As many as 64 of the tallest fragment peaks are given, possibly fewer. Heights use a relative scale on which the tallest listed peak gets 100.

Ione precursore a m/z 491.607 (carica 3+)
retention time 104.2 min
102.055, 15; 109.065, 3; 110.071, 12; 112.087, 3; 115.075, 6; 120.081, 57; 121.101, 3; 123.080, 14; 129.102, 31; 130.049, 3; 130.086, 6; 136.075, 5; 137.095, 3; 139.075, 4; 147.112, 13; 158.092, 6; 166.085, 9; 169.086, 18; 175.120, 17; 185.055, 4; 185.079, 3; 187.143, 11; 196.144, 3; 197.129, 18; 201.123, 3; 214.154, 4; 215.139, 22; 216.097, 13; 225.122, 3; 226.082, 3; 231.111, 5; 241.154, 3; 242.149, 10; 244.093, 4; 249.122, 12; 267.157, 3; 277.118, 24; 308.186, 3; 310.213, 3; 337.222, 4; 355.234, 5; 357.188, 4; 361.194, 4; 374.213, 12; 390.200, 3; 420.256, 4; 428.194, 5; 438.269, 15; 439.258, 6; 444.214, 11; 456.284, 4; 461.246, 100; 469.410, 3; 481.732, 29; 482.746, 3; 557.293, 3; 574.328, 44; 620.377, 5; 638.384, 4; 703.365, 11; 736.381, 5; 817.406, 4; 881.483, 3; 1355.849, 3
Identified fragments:
m/z 175.120: y1
m/z 374.213: y3
m/z 461.246: y4
m/z 574.328: y5
m/z 703.365: y6
m/z 817.406: y7
m/z 242.149: b2
m/z 355.234: b3
m/z 456.284: b4
m/z 158.092: y1-17
m/z 357.188: y3-17
m/z 444.214: y4-17
m/z 225.122: b2-17
m/z 337.222: b3-18
m/z 438.269: b4-18
m/z 439.258: b4-17
m/z 638.384: b6-18
m/z 881.483: b8-18
m/z 214.154: a2
m/z 102.055: immonium E
m/z 112.087: immonium R-17
Peptide call: QLLTLSNELSQAR
Posterior probability: 99%
Modified residues: none
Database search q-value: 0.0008
Protein: Ezrin (Ezr, P26040)
Protein's organism: Mus musculus
Precursor neutral mass: 1471.799 Da
Residues the ladder does not order: Q1-L2, L5-S6, Q11-A12

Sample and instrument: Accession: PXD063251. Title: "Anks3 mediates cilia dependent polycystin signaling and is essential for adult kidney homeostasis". Organism(s): Mus musculus. Digestion enzyme: trypsin. Analysis was carried out on Q Exactive Plus.